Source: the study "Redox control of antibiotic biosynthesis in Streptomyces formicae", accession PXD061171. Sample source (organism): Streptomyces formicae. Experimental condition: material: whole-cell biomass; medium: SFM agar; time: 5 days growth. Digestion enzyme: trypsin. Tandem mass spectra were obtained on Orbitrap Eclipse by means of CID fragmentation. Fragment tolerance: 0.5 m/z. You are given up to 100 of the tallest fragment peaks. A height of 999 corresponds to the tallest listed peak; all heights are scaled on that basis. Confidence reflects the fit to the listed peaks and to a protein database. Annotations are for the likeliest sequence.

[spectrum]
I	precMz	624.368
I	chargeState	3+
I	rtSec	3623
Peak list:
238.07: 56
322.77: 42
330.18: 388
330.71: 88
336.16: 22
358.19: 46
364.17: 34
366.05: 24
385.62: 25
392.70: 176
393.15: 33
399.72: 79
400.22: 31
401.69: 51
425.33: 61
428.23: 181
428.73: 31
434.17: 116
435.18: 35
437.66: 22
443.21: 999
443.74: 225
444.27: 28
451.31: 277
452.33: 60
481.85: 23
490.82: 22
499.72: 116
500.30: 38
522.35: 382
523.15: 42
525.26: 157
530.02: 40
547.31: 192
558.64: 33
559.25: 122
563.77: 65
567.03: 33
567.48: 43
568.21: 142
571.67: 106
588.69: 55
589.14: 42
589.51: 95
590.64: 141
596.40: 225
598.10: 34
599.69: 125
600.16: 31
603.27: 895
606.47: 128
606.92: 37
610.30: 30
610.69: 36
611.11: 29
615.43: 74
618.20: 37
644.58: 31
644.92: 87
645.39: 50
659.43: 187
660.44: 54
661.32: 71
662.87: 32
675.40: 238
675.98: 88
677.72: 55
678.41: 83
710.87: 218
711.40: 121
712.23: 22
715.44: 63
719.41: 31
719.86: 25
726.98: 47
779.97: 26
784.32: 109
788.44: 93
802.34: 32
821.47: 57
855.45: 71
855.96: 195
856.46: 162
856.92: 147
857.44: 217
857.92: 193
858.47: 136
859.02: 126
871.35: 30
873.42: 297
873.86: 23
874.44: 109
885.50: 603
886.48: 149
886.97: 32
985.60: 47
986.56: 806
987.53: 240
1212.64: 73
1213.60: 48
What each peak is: {"y1 +K[TMTpro]": 451.31, "y2 +A": 522.35, "y3 +H": 659.43, "y3²⁺": 330.18, "y4 +E": 788.44, "y5 +P": 885.50, "y5²⁺": 443.21, "y6²⁺ +L": 499.72, "y10²⁺": 662.87, "y11²⁺ +L": 719.41, "b1 +[TMTpro]-E": 434.17, "b2 +L": 547.31, "b4 +PA": 715.44, "b6 +SA": 873.42, "b7 +L": 986.56, "b9 +PE": 1212.64, "b9²⁺": 606.92, "b10²⁺ +H": 675.40, "b6-H2O": 855.45, "b6-H2O²⁺": 428.23, "b1+i": 435.18, "y1+i": 452.33, "y2+i": 523.15, "y3+i": 660.44, "y5+i": 886.48, "b7+i": 987.53, "b9+i": 1213.60}
Match: [TMTpro]-ELPASALPEHAK[TMTpro], 0.99
PTMs: a TMTpro tag on the N-terminus and a TMTpro tag on K12
Formula: C72[13C]14H141N17[15N]4O24
Calculated mass: 1870.0809 Da
Matched intensity: 48%
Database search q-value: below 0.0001
Protein's organism: Streptomyces formicae
Precursor neutral mass: 1870.082 Da
Residues whose order the peaks leave open: P3-A4, S5-A6